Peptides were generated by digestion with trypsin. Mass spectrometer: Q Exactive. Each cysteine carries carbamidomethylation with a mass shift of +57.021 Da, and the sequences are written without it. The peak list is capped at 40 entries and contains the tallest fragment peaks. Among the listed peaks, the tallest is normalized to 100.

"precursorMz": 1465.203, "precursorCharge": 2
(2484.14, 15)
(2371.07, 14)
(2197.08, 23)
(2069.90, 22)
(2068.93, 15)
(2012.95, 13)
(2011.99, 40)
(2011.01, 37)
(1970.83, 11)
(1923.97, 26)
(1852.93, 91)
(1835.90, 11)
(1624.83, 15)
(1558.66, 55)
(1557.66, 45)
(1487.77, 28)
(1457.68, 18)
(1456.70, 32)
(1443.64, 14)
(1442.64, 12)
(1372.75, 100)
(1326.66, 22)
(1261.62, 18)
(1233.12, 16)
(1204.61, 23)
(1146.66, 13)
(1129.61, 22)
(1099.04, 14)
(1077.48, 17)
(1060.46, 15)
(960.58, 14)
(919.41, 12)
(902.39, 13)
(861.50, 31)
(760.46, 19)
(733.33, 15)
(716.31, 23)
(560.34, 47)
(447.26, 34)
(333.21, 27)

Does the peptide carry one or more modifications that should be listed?
No, none.

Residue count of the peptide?
It has 26 residues.

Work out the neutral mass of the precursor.
2928.391 Da; that is (m/z − 1.00728) times 2.

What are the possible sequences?
YNMGGPIWSAPMHDPEWVTSILNSVK
Assignment confidence: firm

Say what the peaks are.
y3 (333.21), y4 (447.26), y5 (560.34), y7 (760.46), y8 (861.50), y9 (960.58), y10 (1146.66), y12 (1372.75), y13 (1487.77), y14 (1624.83), y16 (1852.93), y17 (1923.97), y18 (2011.01), y19 (2197.08), y19^2+ (1099.04), y24^2+ (1326.66), b7 (733.33), b8 (919.41), b10 (1077.48), b13 (1442.64), b14 (1557.66), b18 (2068.93), y16-17 (1835.90), b7-17 (716.31), b8-17 (902.39), b10-17 (1060.46), precursor-17^2+ (1456.70), b13 isotope (1443.64), b14 isotope (1558.66)

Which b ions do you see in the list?
b7, b8, b10, b13, b14 and b18.